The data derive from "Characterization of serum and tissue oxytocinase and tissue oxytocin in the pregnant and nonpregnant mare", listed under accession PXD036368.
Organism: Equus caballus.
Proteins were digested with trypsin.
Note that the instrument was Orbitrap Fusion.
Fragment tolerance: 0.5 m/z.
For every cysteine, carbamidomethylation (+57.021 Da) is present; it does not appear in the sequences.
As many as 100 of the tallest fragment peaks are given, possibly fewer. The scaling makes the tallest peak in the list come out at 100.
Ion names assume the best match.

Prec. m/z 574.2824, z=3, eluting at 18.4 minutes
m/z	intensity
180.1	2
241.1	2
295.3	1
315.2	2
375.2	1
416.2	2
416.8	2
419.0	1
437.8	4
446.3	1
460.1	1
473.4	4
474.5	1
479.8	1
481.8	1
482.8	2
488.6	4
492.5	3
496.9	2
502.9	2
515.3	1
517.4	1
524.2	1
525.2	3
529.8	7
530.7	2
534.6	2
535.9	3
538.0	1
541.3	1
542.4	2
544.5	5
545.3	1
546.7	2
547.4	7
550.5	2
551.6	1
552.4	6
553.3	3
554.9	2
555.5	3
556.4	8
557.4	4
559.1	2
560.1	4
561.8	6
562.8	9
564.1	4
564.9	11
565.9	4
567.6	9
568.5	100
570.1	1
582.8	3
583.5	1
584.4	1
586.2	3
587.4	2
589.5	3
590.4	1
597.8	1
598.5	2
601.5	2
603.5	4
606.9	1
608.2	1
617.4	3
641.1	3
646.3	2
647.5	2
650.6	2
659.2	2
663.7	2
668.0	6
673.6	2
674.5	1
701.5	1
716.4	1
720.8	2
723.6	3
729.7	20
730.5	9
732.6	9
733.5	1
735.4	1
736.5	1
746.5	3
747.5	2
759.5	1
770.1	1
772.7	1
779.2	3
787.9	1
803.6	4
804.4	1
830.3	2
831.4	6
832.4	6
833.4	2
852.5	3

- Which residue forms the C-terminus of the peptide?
  Lysine, K.

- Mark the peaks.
  y6 746.5
y7^2 +K 437.8
y8^2 +A 473.4
y9^2 +I 529.8
y10^2 +M(ox) 603.5
y11^2 +E 668.0
y12^2 +E 732.6
b2-17 241.1
b12-18^2 or b12-17^2 729.7
precursor-18^3 568.5
y6 13C 747.5

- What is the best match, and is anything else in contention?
  QEEEM(ox)IAKEEELVK
ID confidence: 0.99
Alternative assignments: -

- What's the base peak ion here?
  What appears at m/z 568.5 is precursor-18^3, namely the whole peptide after loss of water.

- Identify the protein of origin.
  Myosin-9 (MYH9, F6X485), residues 864 to 877.